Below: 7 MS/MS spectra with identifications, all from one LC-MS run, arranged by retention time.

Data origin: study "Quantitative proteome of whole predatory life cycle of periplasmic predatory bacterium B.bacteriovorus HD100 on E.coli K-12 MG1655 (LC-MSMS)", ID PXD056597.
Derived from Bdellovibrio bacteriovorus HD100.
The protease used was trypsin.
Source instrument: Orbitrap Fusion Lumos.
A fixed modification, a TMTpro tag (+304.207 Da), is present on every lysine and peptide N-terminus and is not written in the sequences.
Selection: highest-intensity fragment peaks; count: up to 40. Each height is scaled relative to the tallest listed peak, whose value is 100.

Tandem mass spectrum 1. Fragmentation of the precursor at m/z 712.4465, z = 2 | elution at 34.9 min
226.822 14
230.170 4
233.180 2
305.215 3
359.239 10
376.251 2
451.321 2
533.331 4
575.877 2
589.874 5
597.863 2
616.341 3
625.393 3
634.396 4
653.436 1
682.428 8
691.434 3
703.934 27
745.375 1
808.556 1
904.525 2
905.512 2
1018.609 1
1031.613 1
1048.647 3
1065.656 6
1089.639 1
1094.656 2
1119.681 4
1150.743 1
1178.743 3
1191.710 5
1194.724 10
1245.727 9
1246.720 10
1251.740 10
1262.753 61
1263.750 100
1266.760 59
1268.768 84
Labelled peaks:
y(3) +IAR 359.239
y(5) +QE 616.341
y(6) +K 1048.647
b(1) +A 376.251
b(2) +K 808.556
b(4) +QE 1065.656
b(4)++ 533.331
b(5) +I 1178.743
b(5)++ 589.874
b(6)++ +A 625.393
y(6)-NH3 1031.613
a(5) 1150.743
prec-NH3++ 703.934
intact tag 305.215
Putative IDs:
#1 AKQEIAR - 0.90
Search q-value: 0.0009

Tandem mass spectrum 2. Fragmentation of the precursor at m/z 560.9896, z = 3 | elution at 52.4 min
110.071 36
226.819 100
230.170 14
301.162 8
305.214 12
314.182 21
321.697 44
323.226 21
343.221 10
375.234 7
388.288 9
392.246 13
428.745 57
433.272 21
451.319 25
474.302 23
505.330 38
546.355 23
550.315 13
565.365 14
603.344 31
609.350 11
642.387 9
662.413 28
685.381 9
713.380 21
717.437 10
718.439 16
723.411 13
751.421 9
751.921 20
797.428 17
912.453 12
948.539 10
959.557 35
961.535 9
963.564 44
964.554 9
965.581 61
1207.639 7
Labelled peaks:
y(1) +K 451.319
y(2) +N 565.365
y(3) +P 662.413
b(1) +S 392.246
b(2) +L 505.330
b(3) +H 642.387
b(3)++ 321.697
b(5)++ +VD 428.745
immonium H 110.071
intact tag 305.214
Putative IDs:
#1 SLHVDYPNK - 0.99
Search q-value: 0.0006

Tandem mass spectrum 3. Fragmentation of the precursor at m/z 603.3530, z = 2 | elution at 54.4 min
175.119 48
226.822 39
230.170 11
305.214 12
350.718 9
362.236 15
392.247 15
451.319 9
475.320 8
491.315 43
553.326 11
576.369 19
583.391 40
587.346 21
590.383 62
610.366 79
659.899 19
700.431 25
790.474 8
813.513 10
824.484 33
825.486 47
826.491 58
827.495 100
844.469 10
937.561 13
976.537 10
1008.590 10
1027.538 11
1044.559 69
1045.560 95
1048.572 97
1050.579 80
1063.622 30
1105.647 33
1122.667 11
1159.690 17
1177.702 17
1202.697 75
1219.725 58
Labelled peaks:
y(1) +R 175.119
y(7) 844.469
b(1) +G 362.236
b(3) +PQ 587.346
b(4) +I 700.431
b(5) +I 813.513
intact tag 305.214
Putative IDs:
#1 GPQIIMSR - 0.90
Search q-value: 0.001

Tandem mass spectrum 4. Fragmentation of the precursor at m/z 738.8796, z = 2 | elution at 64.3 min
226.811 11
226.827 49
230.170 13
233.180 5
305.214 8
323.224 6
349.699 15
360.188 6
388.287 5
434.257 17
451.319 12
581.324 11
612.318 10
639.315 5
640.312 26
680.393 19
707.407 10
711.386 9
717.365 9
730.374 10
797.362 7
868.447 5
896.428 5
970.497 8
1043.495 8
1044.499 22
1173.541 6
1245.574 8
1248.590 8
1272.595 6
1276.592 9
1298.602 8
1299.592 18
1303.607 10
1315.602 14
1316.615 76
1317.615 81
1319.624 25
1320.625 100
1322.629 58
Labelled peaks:
y(7) 797.362
y(8) +V 896.428
y(9) +F 1043.495
b(1) +E 434.257
b(2) +F 581.324
b(3) +V 680.393
b(5) +MG 868.447
y(3)-NH3 360.188
prec-NH3++ 730.374
intact tag 305.214
Putative IDs:
#1 EFVMGTMTTR - 0.90
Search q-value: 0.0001

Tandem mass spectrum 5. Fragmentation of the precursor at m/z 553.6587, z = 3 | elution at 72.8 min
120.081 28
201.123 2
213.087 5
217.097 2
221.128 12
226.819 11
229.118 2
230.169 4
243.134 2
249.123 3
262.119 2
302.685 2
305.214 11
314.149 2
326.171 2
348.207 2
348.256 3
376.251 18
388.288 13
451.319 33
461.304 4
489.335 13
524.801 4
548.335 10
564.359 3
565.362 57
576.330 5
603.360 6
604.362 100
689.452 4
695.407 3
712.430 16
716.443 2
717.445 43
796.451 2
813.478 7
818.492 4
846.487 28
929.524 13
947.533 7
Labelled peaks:
y(1) +K 451.319
y(2) +N 565.362
y(3) +F 712.430
y(4) +T 813.478
b(1) +A 376.251
b(2) +I 489.335
b(3) +D 604.362
b(4) +L 717.445
b(5) +E 846.487
b(6) +T 947.533
y(2)-NH3 548.335
y(3)-NH3 695.407
y(3)-NH3++ 348.207
y(4)-NH3 796.451
b(6)-H2O 929.524
a(1) 348.256
a(4) 689.452
a(5) 818.492
internal ID-CO 201.123
internal TF-CO 221.128
internal ID 229.118
internal LE 243.134
internal TF 249.123
internal FN 262.119
immonium F 120.081
intact tag 305.214
Putative IDs:
#1 AIDLETFNK - 0.99
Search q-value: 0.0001

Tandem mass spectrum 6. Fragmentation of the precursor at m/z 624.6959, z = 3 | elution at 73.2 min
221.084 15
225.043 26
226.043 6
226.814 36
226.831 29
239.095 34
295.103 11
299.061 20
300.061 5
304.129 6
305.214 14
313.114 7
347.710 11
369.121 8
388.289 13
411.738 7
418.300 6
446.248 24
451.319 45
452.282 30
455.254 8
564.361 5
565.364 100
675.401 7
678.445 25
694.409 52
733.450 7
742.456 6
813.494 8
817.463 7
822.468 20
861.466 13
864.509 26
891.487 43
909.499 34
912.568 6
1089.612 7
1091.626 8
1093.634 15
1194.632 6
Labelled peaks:
y(1) +K 451.319
y(3) +LN 678.445
y(5) +GE 864.509
b(1) +F 452.282
b(2) +I 565.364
b(3) +E 694.409
b(4) +Q 822.468
b(5) +S 909.499
b(8) +VGE 1194.632
b(5)-H2O 891.487
intact tag 305.214
Putative IDs:
#1 FIEQSVGELNK - 0.99
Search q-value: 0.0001

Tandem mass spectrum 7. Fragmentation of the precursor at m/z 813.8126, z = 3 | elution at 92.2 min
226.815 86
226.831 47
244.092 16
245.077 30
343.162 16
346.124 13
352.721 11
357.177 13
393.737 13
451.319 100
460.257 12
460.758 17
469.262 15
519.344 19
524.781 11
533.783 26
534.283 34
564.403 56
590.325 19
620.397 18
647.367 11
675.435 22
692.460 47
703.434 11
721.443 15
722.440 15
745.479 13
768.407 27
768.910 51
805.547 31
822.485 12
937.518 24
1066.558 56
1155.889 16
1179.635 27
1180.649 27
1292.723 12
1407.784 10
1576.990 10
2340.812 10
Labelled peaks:
y(1) +K 451.319
y(2) +L 564.403
y(3) +Q 692.460
y(4) +I 805.547
b(2) +TI 519.344
b(3) +T 620.397
b(4) +T 721.443
b(5) +T 822.485
b(6) +D 937.518
b(7) +E 1066.558
b(8) +L 1179.635
b(9) +L 1292.723
y(3)-NH3 675.435
b(4)-H2O 703.434
internal NE 244.092
internal DE 245.077
internal NEV 343.162
internal TDE 346.124
internal LNE 357.177
b(8) 13C 1180.649
Putative IDs:
#1 TITTTDELLNEVIQLK - 0.99
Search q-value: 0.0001